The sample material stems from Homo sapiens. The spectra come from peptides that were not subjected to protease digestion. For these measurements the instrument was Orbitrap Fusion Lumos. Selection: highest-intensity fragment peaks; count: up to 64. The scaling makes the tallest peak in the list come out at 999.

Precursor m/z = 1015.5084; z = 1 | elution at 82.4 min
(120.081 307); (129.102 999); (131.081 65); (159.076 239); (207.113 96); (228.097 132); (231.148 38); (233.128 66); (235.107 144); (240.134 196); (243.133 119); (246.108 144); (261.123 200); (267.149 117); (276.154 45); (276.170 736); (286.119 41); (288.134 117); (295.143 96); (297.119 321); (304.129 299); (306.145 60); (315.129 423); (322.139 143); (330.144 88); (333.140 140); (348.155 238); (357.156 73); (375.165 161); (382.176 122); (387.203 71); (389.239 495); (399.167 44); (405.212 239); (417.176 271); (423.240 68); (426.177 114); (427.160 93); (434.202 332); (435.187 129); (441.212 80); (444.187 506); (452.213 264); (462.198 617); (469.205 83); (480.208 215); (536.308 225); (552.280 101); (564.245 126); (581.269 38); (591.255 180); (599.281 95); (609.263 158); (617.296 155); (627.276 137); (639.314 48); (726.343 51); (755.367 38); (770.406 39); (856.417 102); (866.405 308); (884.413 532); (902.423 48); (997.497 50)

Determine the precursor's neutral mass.
The value is 1014.501 Da, the product of (m/z − 1.00728) and 1.

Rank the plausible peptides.
SASSFFKEL
Confidence in the match: confident

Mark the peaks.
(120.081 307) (F immonium); (129.102 999) (?); (131.081 65) (a2); (159.076 239) (b2); (207.113 96) (?); (228.097 132) (?); (231.148 38) (?); (233.128 66) (?); (235.107 144) (?); (240.134 196) (?); (243.133 119) (y2-H2O); (246.108 144) (b3); (261.123 200) (?); (267.149 117) (?); (276.154 45) (?); (276.170 736) (?); (286.119 41) (?); (288.134 117) (?); (295.143 96) (?); (297.119 321) (?); (304.129 299) (internal SSF-H2O); (306.145 60) (?); (315.129 423) (b4-H2O); (322.139 143) (internal SSF); (330.144 88) (?); (333.140 140) (b4); (348.155 238) (?); (357.156 73) (?); (375.165 161) (?); (382.176 122) (internal SFF); (387.203 71) (internal FKE-H2O); (389.239 495) (y3); (399.167 44) (?); (405.212 239) (internal FKE); (417.176 271) (?); (423.240 68) (internal FFK); (426.177 114) (?); (427.160 93) (?); (434.202 332) (?); (435.187 129) (?); (441.212 80) (?); (444.187 506) (?); (452.213 264) (a5); (462.198 617) (b5-H2O); (469.205 83) (internal SSFF); (480.208 215) (b5); (536.308 225) (y4); (552.280 101) (internal FFKE); (564.245 126) (?); (581.269 38) (?); (591.255 180) (?); (599.281 95) (a6); (609.263 158) (b6-H2O); (617.296 155) (?); (627.276 137) (b6); (639.314 48) (?); (726.343 51) (?); (755.367 38) (b7); (770.406 39) (y6); (856.417 102) (a8); (866.405 308) (b8-H2O); (884.413 532) (b8); (902.423 48) (?); (997.497 50) (precursor-H2O)

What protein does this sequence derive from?
40S small subunit processome assembly factor 1 (FSAF1, Q8NDD1), residues 86 to 94.